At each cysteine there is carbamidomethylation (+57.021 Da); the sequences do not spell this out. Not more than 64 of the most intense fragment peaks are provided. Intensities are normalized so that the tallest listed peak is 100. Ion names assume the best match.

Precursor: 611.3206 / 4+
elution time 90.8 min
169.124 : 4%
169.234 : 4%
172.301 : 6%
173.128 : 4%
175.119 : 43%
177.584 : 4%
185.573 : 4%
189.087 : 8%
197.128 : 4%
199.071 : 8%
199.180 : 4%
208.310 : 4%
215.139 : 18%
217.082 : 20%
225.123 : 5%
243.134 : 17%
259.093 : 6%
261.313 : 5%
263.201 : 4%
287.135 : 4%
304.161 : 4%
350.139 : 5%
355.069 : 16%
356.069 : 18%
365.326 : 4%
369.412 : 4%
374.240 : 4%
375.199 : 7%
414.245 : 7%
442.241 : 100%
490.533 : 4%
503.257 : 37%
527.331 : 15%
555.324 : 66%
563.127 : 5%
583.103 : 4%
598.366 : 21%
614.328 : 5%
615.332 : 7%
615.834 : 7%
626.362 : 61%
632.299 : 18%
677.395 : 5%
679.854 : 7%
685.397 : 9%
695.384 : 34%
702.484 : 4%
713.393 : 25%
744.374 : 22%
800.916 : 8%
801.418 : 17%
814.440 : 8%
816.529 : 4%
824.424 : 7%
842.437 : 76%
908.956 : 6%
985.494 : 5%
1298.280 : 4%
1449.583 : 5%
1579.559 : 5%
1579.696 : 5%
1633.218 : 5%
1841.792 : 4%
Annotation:
| m/z | ion |
|---|---|
| 175.12 | y1 +R |
| 304.16 | y2 +E |
| 375.20 | y3 +A |
| 503.26 | y4 +Q |
| 632.30 | y5 +E |
| 615.33 | y10++ |
| 679.85 | y11++ +E |
| 744.37 | y12++ +E |
| 800.92 | y13++ +L |
| 908.96 | y15++ +SE |
| 442.24 | b4 |
| 555.32 | b5 +I |
| 626.36 | b6 +A |
| 713.39 | b7 +S |
| 842.44 | b8 +E |
| 287.14 | y2-NH3 |
| 695.38 | b7-H2O |
| 824.42 | b8-H2O |
| 414.25 | a4 |
| 527.33 | a5 |
| 598.37 | a6 |
| 685.40 | a7 |
| 814.44 | a8 |
| 189.09 | SE-CO internal |
| 199.07 | SE-H2O internal |
| 215.14 | EI-CO internal |
| 217.08 | SE internal |
| 225.12 | EI-H2O internal |
| 243.13 | EI internal |
| 259.09 | EE internal |
| 615.83 | y10++ 13C |
Suggested sequence: RVGEIASELEELRSQLEQAER (very high)
PTMs: none; Share of listed intensity explained: 79%; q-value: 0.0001; Observed mass: 2441.253 Da; Order taken from the database: R1-E4, L12-L16

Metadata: Enzyme used for proteolysis: trypsin. Note that the instrument was Q Exactive.